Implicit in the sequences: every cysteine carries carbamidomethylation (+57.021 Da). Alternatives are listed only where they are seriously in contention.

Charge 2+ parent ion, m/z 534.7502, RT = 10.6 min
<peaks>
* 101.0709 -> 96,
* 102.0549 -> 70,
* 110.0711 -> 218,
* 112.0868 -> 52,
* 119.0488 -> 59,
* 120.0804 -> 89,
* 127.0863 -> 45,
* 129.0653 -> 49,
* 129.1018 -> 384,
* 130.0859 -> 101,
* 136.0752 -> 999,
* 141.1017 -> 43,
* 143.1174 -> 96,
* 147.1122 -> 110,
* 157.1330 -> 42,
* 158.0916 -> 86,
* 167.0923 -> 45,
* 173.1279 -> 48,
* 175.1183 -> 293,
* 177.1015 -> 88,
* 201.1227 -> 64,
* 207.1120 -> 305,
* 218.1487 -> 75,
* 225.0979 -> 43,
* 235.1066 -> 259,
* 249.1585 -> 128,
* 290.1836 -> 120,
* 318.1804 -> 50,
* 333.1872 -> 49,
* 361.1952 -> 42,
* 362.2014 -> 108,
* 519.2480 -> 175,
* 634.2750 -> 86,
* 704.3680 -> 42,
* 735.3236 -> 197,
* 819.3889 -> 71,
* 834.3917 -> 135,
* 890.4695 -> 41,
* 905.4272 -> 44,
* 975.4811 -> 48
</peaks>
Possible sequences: {"YAVTDGESAR": 0.99}
Precursor error: -2.3 ppm
Backbone bonds with an ion: 7 of 9
Measured neutral mass: 1067.486 Da
Stretches of unproven order: G6-E7, S8-A9
Marked peaks:
<peaks>
* 101.0709 -> 96 <n/a>,
* 102.0549 -> 70 <imm E>,
* 110.0711 -> 218 <n/a>,
* 112.0868 -> 52 <imm R-NH3>,
* 119.0488 -> 59 <n/a>,
* 120.0804 -> 89 <n/a>,
* 127.0863 -> 45 <n/a>,
* 129.0653 -> 49 <n/a>,
* 129.1018 -> 384 <n/a>,
* 130.0859 -> 101 <n/a>,
* 136.0752 -> 999 <imm Y>,
* 141.1017 -> 43 <n/a>,
* 143.1174 -> 96 <n/a>,
* 147.1122 -> 110 <n/a>,
* 157.1330 -> 42 <n/a>,
* 158.0916 -> 86 <y1-NH3>,
* 167.0923 -> 45 <n/a>,
* 173.1279 -> 48 <internal VT-CO>,
* 175.1183 -> 293 <y1>,
* 177.1015 -> 88 <n/a>,
* 201.1227 -> 64 <internal VT>,
* 207.1120 -> 305 <a2>,
* 218.1487 -> 75 <n/a>,
* 225.0979 -> 43 <n/a>,
* 235.1066 -> 259 <b2>,
* 249.1585 -> 128 <n/a>,
* 290.1836 -> 120 <n/a>,
* 318.1804 -> 50 <n/a>,
* 333.1872 -> 49 <y3>,
* 361.1952 -> 42 <n/a>,
* 362.2014 -> 108 <n/a>,
* 519.2480 -> 175 <y5>,
* 634.2750 -> 86 <y6>,
* 704.3680 -> 42 <n/a>,
* 735.3236 -> 197 <y7>,
* 819.3889 -> 71 <n/a>,
* 834.3917 -> 135 <y8>,
* 890.4695 -> 41 <n/a>,
* 905.4272 -> 44 <y9>,
* 975.4811 -> 48 <n/a>
</peaks>

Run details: Digestion was done with trypsin. Setup: Q Exactive HF, HCD.